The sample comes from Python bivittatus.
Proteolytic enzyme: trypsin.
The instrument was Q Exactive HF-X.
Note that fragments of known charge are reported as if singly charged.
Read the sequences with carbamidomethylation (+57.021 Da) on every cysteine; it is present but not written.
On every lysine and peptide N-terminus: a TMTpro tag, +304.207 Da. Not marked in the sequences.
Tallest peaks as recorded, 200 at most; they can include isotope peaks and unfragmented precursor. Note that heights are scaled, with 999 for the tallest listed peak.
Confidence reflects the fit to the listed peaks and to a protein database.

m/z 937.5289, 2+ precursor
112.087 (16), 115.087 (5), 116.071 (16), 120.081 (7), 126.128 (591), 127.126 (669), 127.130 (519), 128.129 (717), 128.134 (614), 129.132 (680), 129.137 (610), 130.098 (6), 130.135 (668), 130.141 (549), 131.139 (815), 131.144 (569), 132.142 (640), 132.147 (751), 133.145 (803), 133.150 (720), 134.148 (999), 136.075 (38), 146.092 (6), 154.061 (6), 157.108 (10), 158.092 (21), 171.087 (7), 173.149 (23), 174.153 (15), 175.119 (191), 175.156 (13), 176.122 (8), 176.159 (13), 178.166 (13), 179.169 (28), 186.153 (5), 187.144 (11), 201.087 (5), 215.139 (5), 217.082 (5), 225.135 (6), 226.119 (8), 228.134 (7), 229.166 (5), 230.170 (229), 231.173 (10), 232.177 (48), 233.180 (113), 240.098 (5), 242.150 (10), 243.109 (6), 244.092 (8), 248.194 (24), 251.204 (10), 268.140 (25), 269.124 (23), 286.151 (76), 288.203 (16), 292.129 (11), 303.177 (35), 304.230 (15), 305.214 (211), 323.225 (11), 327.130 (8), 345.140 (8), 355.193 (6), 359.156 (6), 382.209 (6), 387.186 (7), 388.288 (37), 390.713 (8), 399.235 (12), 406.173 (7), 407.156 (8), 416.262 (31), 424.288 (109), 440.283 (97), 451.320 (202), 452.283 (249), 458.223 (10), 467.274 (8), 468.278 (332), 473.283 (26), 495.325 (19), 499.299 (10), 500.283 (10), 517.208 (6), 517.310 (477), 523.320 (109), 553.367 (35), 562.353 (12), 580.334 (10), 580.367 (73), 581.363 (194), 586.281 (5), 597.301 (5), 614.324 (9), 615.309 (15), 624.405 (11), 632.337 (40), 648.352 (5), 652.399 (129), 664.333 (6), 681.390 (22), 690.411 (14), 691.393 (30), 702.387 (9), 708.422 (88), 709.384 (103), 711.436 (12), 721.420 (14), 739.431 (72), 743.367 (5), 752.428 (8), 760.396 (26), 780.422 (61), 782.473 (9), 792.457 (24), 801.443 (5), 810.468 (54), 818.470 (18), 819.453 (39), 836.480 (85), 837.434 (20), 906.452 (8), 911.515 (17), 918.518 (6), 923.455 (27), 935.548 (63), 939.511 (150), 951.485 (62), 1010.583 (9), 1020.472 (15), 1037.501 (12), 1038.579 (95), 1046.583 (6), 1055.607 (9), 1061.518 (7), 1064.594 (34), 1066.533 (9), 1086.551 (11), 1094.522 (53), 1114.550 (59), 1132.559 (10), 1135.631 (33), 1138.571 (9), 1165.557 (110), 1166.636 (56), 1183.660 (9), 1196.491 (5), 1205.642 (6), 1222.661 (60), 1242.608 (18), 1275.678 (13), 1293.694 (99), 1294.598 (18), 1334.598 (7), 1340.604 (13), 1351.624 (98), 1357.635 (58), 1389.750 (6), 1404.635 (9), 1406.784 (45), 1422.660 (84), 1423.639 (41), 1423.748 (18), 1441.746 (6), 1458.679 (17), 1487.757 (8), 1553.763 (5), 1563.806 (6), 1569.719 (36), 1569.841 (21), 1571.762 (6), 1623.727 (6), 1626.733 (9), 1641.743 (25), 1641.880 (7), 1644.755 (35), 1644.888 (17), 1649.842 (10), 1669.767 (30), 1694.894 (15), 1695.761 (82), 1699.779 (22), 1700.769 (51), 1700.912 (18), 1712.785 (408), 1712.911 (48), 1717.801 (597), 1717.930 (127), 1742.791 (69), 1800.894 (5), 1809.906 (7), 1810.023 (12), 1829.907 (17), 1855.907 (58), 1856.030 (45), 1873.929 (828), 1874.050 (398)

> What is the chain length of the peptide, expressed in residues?
Its length is 11 residues.

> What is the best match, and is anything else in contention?
YIASAEVQQEK [confident]

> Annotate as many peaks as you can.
{"126.128": "reporter", "127.126": "reporter", "127.130": "reporter", "128.129": "reporter", "128.134": "reporter", "129.132": "reporter", "129.137": "reporter", "130.135": "reporter", "130.141": "reporter", "131.139": "reporter", "131.144": "reporter", "132.142": "reporter", "132.147": "reporter", "133.145": "reporter", "133.150": "reporter", "134.148": "reporter", "136.075": "imm. Y", "305.214": "tag ion", "359.156": "int(ASAE)", "387.186": "int(SAEV)", "440.283": "a_1", "451.320": "y_1", "468.278": "b_1", "553.367": "a_2", "562.353": "y_2-H2O", "580.367": "y_2", "581.363": "b_2", "624.405": "a_3", "652.399": "b_3", "690.411": "y_3-H2O", "691.393": "y_3-NH3", "708.422": "y_3", "711.436": "a_4", "721.420": "b_4-H2O", "739.431": "b_4", "782.473": "a_5", "792.457": "b_5-H2O", "810.468": "b_5", "818.470": "y_4-H2O", "819.453": "y_4-NH3", "836.480": "y_4", "911.515": "a_6", "918.518": "y_5-NH3", "935.548": "y_5", "939.511": "b_6", "1010.583": "a_7", "1038.579": "b_7", "1046.583": "y_6-H2O", "1064.594": "y_6", "1135.631": "y_7", "1166.636": "b_8", "1205.642": "y_8-NH3", "1222.661": "y_8", "1275.678": "y_9-H2O", "1293.694": "y_9", "1389.750": "y_10-NH3", "1406.784": "y_10", "1423.748": "b_10", "1874.050": "parent"}

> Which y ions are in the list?
y1, y2, y3, y4, y5, y6, y7, y8, y9 and y10.

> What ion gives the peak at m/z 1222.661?
What appears at m/z 1222.661 is y_8, namely the last 8 residues (SAEVQQEK), charge 1+.

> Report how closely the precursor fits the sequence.
That is an error of -0.5 ppm, since the calculated m/z is 937.5294.